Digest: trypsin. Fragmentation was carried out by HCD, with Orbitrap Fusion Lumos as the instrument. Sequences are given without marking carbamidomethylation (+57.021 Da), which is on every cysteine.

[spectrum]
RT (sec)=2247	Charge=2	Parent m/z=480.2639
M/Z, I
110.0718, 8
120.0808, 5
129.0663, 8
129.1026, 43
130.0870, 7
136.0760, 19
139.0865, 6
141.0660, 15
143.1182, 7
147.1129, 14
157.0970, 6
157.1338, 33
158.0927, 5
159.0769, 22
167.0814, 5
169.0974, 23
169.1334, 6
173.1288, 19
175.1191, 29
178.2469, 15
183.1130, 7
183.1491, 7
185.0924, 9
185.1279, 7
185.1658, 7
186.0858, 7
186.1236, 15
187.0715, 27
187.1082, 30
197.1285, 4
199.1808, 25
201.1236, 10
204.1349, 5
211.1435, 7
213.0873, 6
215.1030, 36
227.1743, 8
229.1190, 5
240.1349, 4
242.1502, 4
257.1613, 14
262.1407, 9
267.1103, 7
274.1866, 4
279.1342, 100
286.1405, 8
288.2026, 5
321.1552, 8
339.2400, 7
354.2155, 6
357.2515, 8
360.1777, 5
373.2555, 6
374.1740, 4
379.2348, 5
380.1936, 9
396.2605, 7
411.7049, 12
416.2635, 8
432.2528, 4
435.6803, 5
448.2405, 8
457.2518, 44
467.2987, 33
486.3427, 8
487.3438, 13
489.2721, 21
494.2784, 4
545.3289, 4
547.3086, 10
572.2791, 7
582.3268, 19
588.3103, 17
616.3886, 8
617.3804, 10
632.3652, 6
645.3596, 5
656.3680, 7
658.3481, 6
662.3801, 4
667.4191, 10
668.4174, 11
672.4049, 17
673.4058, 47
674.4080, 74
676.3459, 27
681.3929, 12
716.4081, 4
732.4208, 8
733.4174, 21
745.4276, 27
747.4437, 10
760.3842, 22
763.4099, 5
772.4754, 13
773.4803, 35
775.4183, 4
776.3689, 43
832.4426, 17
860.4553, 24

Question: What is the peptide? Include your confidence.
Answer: VDAGKPLPY
P(correct): 95%

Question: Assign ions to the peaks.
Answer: 136.0760 (Imm-Y); 187.1082 (a2); 215.1030 (b2); 279.1342 (y2); 286.1405 (b3); 489.2721 (y4); 681.3929 (b7); 745.4276 (y7); 860.4553 (y8)

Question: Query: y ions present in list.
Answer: y2, y4, y7 and y8.

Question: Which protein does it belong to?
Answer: Peptidase S1 and S6, chymotrypsin/Hap (Moth_0736, Q2RKI5), residues 169 to 177 (other genes whose proteins hold it: 3).

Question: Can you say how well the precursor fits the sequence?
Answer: That is an error of +0.9 ppm, since the calculated m/z is 480.2635.

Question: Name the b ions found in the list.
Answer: b2, b3 and b7.